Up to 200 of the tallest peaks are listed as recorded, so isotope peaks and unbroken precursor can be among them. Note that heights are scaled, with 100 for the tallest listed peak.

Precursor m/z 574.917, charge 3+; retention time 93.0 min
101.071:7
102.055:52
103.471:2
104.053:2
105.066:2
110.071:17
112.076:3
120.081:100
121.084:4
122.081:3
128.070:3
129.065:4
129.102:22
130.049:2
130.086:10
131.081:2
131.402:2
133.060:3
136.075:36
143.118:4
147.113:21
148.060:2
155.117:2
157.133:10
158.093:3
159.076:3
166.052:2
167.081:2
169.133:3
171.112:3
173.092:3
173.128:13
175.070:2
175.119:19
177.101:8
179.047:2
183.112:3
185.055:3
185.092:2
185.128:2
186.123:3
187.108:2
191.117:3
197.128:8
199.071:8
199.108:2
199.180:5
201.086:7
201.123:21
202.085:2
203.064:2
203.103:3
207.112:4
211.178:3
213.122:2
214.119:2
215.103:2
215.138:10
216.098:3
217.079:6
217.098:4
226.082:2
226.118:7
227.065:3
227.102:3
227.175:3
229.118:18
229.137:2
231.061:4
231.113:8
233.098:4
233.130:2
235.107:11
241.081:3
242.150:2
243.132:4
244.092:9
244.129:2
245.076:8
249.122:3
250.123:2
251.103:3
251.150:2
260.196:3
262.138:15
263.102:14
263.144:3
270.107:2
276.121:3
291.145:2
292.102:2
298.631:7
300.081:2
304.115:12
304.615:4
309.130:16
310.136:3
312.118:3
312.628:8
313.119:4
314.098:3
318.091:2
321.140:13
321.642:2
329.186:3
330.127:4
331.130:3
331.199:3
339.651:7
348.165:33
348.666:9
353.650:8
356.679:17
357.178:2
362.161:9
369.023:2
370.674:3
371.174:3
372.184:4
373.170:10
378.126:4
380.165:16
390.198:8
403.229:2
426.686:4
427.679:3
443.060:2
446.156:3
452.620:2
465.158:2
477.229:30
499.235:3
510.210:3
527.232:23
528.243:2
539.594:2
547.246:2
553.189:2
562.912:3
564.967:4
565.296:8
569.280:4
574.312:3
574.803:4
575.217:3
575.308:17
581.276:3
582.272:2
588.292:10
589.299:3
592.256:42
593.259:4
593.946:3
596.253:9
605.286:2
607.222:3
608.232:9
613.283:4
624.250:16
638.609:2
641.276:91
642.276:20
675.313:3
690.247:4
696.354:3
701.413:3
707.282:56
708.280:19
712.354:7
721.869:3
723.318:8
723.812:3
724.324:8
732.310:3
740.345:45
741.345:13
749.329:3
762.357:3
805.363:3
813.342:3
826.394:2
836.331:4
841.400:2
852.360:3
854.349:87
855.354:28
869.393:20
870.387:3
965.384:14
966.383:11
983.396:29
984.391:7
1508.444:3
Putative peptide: NGHAFNVEFDDSQDK
Confidence: 0.99
Molecular formula: C73H103N21O28
Monoisotopic mass: 1721.7281 Da
Backbone bonds with an ion: 12 of 14
Species: Homo sapiens
Precursor neutral mass: 1721.729 Da
Peak labels: 101.071 = immonium Q; 102.055 = immonium E; 110.071 = immonium H; 120.081 = immonium F; 121.084 = immonium F+i; 129.102 = y_1-18; 130.086 = y_1-17; 147.113 = y_1; 175.070 = internal DS-28; 185.055 = internal DS-18; 186.123 = internal NV-28; 201.123 = internal VE-28; 203.064 = internal DS; 214.119 = internal NV; 216.098 = internal SQ; 229.118 = internal VE; 231.061 = internal DD; 235.107 = internal FD-28; 244.092 = internal QD; 244.129 = y_2-18; 262.138 = y_2; 263.102 = internal FD; 263.144 = y_2+i; 292.102 = b_3-17; 300.081 = internal DDS-18; 309.130 = b_3; 310.136 = b_3+i; 312.628 = b_6-17^2; 318.091 = internal DDS; 321.140 = b_6^2; 321.642 = b_6^2+i; 362.161 = b_4-18; 370.674 = b_7^2; 371.174 = b_7^2+i; 372.184 = y_3-18; 373.170 = y_3-17; 378.126 = internal FDD; 380.165 = b_4; 390.198 = y_3; 426.686 = b_8-17^2; 427.679 = y_7^2; 465.158 = internal FDDS; 477.229 = y_4; 510.210 = b_5-17; 527.232 = b_5; 592.256 = y_5; 593.259 = y_5+i; 613.283 = a_6; 624.250 = b_6-17; 641.276 = b_6; 642.276 = b_6+i; 690.247 = y_6-17; 707.282 = y_6; 708.280 = y_6+i; 712.354 = a_7; 723.318 = b_7-17; 740.345 = b_7; 741.345 = b_7+i; 836.331 = y_7-18; 852.360 = b_8-17; 854.349 = y_7; 855.354 = y_7+i; 869.393 = b_8; 965.384 = y_8-18; 966.383 = y_8-18+i; 983.396 = y_8; 984.391 = y_8+i

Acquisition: In terms of species, the sample is from Homo sapiens. Conditions of this sample: material: colorectal tissue, microdissected cells (FFPE); clinical group: normal mucosa. Fragmentation was carried out by HCD.